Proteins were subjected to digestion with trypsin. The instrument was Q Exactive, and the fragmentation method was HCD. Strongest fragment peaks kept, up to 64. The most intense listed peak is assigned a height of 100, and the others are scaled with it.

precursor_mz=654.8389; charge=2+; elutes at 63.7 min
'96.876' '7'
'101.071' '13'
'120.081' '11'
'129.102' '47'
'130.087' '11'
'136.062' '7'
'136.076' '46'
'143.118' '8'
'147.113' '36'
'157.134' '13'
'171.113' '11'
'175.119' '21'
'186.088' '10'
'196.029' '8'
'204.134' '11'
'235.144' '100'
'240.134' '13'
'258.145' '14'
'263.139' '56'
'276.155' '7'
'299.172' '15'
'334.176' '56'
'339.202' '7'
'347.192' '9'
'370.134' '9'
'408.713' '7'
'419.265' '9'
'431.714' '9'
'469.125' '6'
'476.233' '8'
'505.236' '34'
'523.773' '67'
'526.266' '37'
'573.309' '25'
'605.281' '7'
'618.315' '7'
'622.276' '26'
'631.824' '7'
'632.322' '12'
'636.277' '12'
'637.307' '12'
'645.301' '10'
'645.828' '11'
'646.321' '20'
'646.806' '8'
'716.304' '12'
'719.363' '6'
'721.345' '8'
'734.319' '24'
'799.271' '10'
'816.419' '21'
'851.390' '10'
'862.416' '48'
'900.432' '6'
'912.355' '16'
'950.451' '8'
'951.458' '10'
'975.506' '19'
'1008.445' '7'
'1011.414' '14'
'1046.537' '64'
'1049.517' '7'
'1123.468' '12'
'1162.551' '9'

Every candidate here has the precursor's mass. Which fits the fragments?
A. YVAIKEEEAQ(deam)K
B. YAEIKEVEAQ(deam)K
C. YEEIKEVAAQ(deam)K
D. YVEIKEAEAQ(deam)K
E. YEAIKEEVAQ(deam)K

Candidate A, YVAIKEEEAQ(deam)K. Ion matches (b and y): 15 for A, 6 for B, 5 for C, 9 for D and 5 for E.

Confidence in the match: very strong, 99%
Labelled peaks: 129.10 y1-H2O; 130.09 y1-NH3; 136.08 Imm-Y; 143.12 int VA-CO; 147.11 y1; 171.11 int VA; 235.14 a2; 258.15 y2-H2O; 263.14 b2; 276.16 y2; 334.18 b3; 347.19 y3; 408.71 b7-NH3(2+); 431.71 y7(2+); 476.23 y4; 523.77 y9(2+); 573.31 y10(2+); 605.28 y5; 645.83 parent-H2O(2+); 646.32 parent-NH3(2+); 716.30 y6-H2O; 734.32 y6; 816.42 b7-NH3; 862.42 y7; 975.51 y8; 1046.54 y9; 1162.55 b10